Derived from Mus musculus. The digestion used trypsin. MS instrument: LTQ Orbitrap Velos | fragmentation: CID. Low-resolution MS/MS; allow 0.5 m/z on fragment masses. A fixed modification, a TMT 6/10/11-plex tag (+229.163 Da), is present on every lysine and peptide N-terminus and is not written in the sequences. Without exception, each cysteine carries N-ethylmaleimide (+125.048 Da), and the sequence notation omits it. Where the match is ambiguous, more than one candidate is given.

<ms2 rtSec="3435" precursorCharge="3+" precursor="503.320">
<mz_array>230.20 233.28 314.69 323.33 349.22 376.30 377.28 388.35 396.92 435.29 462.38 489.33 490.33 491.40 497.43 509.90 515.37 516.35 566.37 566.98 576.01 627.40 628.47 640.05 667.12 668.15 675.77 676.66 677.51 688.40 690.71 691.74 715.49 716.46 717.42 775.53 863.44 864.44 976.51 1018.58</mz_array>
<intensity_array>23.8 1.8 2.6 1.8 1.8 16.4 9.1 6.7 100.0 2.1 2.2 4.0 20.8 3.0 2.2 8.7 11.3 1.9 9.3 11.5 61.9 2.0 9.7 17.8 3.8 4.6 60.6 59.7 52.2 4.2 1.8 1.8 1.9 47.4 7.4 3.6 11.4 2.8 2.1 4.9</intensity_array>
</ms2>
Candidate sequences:
#1 FIPEFIRK, probability 0.99
Formula: C68[13C]8H120N14[15N]2O15; Calculated monoisotopic mass: 1506.9328 Da; Matched intensity: 47%; Bonds covered: 6 of 7; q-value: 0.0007; Source protein: Dolichol-phosphate mannosyltransferase subunit 1 (Dpm1, O70152); Location: 127-134; Species: Mus musculus; Measured neutral mass: 1506.938 Da
Assignments:
| m/z | ion |
|---|---|
| 376.30 | y1 |
| 396.92 | y4^2 |
| 1018.58 | y6 |
| 509.90 | y6^2 |
| 566.37 | y7^2 |
| 490.33 | b2 |
| 716.46 | b4 |
| 863.44 | b5 |
| 976.51 | b6 |
| 566.98 | b7^2 |
| 515.37 | y2-NH3 |
| 627.40 | y3-H2O |
| 628.47 | y3-NH3 |
| 775.53 | y4-NH3 |
| 349.22 | a1 |
| 462.38 | a2 |
| 497.43 | parent-H2O^3 |
| 491.40 | b2 M+1 |
| 516.35 | y2-NH3 M+1 |
| 717.42 | b4 M+1 |
| 864.44 | b5 M+1 |